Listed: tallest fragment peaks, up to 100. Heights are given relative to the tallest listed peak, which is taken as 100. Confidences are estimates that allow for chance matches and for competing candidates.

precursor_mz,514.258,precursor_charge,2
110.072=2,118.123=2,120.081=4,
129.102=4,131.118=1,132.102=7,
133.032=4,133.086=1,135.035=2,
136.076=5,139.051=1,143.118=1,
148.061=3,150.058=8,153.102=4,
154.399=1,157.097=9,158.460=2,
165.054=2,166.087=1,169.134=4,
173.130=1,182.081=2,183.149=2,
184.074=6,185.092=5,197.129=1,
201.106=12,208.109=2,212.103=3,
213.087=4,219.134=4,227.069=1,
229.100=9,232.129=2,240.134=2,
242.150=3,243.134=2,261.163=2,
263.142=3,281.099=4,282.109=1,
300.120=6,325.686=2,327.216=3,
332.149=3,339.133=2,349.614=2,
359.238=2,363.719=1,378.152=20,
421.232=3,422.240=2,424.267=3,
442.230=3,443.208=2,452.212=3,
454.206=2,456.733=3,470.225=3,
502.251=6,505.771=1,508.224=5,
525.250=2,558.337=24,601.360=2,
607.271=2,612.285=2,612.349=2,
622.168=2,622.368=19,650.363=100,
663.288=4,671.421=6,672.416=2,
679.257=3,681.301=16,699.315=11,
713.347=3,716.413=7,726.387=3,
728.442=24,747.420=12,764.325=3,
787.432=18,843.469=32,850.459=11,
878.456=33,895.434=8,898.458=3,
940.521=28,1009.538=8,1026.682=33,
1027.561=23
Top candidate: RLGPPEPMM - 0.99
PTMs: none; Chemical formula: C44H74N12O12S2; Explained intensity: 33%; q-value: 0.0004
Fragment annotation: 150.058 y1; 281.099 y2; 378.152 y3; 327.216 b3; 424.267 b4; 261.163 b5++; 650.363 b6; 325.686 b6++; 747.420 b7; 878.456 b8; 622.368 a6; 850.459 a8
Likely also present: SPDGLGRLNV/2 at m/z 514.28, with 185.092 b2; 232.129 y2; 300.120 b3; 470.225 b5; 558.337 y5; 671.421 y6; 728.442 y7; 843.469 y8; 940.521 y9

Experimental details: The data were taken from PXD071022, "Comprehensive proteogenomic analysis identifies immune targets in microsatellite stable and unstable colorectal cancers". Sample: Homo sapiens. Sample details: material: primary tumor tissue (colon); clinical group: mucinous adenocarcinoma; extract: HLA class I peptides (W6/32 immunoprecipitation). Data were acquired on peptides that had not been treated with a protease. Tandem mass spectra were obtained on Orbitrap Ascend.